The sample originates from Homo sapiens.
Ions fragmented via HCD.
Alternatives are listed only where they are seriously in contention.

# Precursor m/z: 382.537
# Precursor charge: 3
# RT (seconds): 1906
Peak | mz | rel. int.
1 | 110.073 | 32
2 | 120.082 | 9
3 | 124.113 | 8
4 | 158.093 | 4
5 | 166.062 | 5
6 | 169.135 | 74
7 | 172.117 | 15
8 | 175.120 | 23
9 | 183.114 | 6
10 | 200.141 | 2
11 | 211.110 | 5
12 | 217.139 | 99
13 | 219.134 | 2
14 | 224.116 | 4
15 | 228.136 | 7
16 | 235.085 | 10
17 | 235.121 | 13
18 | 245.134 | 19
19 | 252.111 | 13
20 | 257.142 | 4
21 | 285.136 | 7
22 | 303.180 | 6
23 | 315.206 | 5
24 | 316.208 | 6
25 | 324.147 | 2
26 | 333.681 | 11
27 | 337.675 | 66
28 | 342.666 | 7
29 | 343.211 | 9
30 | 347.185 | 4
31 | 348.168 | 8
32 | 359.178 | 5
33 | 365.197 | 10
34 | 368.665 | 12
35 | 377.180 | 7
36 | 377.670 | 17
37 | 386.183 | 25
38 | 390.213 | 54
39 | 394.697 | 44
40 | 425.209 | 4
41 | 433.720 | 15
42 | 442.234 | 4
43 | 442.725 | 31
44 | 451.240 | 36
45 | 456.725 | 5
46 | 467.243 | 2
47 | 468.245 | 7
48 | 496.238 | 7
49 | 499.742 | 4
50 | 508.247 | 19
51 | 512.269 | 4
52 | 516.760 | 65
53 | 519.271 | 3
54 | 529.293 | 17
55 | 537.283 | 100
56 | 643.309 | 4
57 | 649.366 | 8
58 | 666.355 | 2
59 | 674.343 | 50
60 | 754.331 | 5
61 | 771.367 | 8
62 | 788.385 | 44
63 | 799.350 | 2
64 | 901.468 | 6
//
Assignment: IMLNHFSQR [near certain, 99%]
PTMs: none | Molecular formula: C50H80N16O13S | Calculated monoisotopic mass: 1144.5811 Da | Share of listed intensity explained: 72% | Backbone bonds with an ion: 8 of 8 | Protein match: Zinc phosphodiesterase ELAC protein 2 (ELAC2, Q9BQ52) | Position in protein: 720-728 | Species: Homo sapiens | Measured neutral mass: 1144.589 Da | Stretches of unproven order: none
Peak assignments:
110.073	imm H
120.082	imm F
158.093	y1-NH3
175.120	y1
200.141	int LN-CO
217.139	a2
224.116	int NH-CO
228.136	int LN
245.134	b2
252.111	int NH
257.142	int HF-CO
285.136	int HF
303.180	y2
337.675	y5^2
359.178	int MLN
365.197	int LNH
386.183	y6-NH3^2
390.213	y3
394.697	y6^2
442.234	y7-H2O^2
442.725	y7-NH3^2
451.240	y7^2
496.238	int MLNH
508.247	y8-NH3^2
512.269	int LNHF
516.760	y8^2
519.271	y4-H2O
537.283	y4
674.343	y5
788.385	y6
901.468	y7